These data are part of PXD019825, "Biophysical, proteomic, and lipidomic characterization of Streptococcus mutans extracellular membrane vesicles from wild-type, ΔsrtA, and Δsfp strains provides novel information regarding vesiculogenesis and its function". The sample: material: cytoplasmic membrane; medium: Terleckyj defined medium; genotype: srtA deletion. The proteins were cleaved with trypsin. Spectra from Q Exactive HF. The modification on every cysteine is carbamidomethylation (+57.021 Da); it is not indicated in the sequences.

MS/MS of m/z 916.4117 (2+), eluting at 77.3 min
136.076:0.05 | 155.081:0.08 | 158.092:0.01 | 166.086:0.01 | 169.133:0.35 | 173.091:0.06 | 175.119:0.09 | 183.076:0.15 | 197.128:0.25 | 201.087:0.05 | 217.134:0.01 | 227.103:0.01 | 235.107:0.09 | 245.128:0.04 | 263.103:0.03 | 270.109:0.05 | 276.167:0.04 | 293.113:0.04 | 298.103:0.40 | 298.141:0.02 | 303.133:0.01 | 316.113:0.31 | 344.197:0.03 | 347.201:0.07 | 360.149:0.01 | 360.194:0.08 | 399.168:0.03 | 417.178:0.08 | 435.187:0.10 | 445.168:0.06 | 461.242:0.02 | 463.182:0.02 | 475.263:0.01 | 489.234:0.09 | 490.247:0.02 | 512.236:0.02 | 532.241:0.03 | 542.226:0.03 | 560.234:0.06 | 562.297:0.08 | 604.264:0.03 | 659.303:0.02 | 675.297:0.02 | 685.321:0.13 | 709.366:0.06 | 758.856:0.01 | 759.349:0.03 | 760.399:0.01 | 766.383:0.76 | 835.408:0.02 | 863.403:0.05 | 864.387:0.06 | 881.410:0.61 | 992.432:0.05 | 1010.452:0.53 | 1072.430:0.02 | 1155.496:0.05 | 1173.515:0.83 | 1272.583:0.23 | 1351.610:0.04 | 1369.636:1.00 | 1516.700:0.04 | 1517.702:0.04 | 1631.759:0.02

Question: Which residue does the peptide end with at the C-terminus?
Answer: Arginine, written R.

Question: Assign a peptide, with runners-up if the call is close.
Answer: EADFPVYEN[+0.9840]GFSQATR
Estimated probability: 99%

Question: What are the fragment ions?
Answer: [(1369.636, "y12+"), (1173.515, "y10+"), (766.383, "y7+"), (881.410, "y8+"), (1010.452, "y9+"), (298.103, "b3-H2O+"), (169.133, "int PV-CO"), (316.113, "b3+"), (197.128, "int PV"), (1272.583, "y11+"), (183.076, "b2-H2O+"), (685.321, "y12++"), (435.187, "a4+"), (175.119, "y1+"), (235.107, "int FS"), (489.234, "int PVYE"), (360.194, "int PVY"), (562.297, "y5+"), (347.201, "y3+"), (445.168, "b4-H2O+"), (560.234, "b5+"), (173.091, "a2+"), (709.366, "y6+"), (864.387, "y8-NH3+"), (136.076, "Y immonium"), (201.087, "b2+"), (1155.496, "y10-H2O+"), (992.432, "y9-H2O+"), (863.403, "y8-H2O+"), (1517.702, "y13+ 13C"), (1516.700, "y13+"), (245.128, "int FP"), (276.167, "y2+"), (293.113, "int YE"), (532.241, "a5+"), (263.103, "int DF"), (344.197, "int FPV"), (542.226, "b5-H2O+"), (604.264, "int PVYEN[+0.9840]"), (463.182, "b4+"), (659.303, "b6+"), (758.856, "y13++"), (217.134, "int FP-CO"), (475.263, "y4+"), (158.092, "y1-NH3+")]

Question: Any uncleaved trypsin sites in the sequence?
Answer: No site was missed.

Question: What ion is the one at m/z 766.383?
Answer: The ion y7+ accounts for m/z 766.383: the last 7 residues (GFSQATR), charge 1+.

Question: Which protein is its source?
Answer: Transketolase (tkt, A0AAX1K0X2), residues 339 to 354.